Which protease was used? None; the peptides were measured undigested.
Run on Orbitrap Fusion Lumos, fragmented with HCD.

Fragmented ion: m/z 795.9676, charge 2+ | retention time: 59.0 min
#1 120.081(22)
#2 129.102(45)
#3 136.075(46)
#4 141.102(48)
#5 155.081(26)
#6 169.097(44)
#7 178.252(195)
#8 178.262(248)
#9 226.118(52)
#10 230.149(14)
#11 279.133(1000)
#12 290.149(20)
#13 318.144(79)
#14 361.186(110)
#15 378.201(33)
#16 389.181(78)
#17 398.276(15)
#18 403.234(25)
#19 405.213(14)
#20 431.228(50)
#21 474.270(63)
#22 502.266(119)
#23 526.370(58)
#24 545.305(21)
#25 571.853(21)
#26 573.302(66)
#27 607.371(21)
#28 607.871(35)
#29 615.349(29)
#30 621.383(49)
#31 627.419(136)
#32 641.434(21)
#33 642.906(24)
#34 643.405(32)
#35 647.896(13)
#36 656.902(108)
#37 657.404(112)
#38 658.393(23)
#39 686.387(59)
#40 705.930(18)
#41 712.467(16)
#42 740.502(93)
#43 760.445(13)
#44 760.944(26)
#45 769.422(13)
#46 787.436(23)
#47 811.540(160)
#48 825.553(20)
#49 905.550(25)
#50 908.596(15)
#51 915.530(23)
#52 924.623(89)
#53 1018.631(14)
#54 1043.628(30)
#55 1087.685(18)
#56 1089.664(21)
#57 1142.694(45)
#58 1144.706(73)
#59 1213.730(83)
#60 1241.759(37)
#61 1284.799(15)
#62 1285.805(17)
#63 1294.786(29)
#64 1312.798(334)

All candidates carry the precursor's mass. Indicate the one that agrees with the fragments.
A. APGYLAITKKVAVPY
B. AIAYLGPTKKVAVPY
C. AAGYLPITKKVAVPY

It is A, APGYLAITKKVAVPY.

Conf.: 0.99
Matched peaks: {"Y immonium": 136.08, "a2": 141.10, "int PG": 155.08, "b2": 169.10, "b3": 226.12, "int TK": 230.15, "y2": 279.13, "int PGY": 318.14, "a4": 361.19, "y3": 378.20, "b4": 389.18, "int KVAV": 398.28, "int GYLA": 405.21, "y4-H2O": 431.23, "a5": 474.27, "b5": 502.27, "a6": 545.31, "b11²⁺": 571.85, "b6": 573.30, "b12²⁺": 607.37, "int PGYLAI": 615.35, "b13-H2O²⁺": 647.90, "b13²⁺": 656.90, "b13²⁺ isotope": 657.40, "a7": 658.39, "b7": 686.39, "y14²⁺": 760.45, "b8-H2O": 769.42, "b8": 787.44, "y8": 905.55, "b9": 915.53, "y9": 1018.63, "b10": 1043.63, "y10": 1089.66, "b11": 1142.69, "b12": 1213.73, "a13": 1284.80, "a13 isotope": 1285.81, "b13-H2O": 1294.79, "b13": 1312.80}